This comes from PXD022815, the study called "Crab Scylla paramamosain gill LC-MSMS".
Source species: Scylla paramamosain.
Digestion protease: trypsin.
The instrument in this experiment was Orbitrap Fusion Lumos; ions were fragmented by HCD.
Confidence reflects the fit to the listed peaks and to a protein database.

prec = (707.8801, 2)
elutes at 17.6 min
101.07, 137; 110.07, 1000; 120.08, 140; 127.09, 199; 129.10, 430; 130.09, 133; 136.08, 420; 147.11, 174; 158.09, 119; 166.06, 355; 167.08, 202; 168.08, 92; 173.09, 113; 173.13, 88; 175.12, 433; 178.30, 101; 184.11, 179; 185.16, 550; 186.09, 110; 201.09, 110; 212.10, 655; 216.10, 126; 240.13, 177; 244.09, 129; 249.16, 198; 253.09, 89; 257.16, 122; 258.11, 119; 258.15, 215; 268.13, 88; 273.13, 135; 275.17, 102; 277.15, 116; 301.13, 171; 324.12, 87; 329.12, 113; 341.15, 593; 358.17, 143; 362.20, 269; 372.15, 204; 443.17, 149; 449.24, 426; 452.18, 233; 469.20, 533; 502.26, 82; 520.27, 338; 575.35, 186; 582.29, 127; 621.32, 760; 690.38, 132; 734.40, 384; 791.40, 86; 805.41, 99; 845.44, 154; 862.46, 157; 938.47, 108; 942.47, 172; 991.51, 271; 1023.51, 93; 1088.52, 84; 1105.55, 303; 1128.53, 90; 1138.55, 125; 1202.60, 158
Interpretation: VIPNEQITASSQK
Probability: 0.99
Mods: none | Calculated monoisotopic mass: 1413.7464 Da | Peptide ends: one end was not made by the enzyme | Stretches of unproven order: V1-I2
Explained peaks: 101.07 [immonium Q], 129.10 [y1-H2O], 130.09 [y1-NH3], 147.11 [y1], 185.16 [a2], 257.16 [y2-H2O], 258.15 [y2-NH3], 275.17 [y2], 341.15 [PNE internal], 362.20 [y3], 372.15 [NEQ internal], 449.24 [y4], 469.20 [PNEQ internal], 502.26 [y5-H2O], 520.27 [y5], 582.29 [PNEQI internal], 621.32 [y6], 734.40 [y7], 845.44 [y8-NH3], 862.46 [y8], 991.51 [y9], 1088.52 [y10-NH3], 1105.55 [y10], 1202.60 [y11]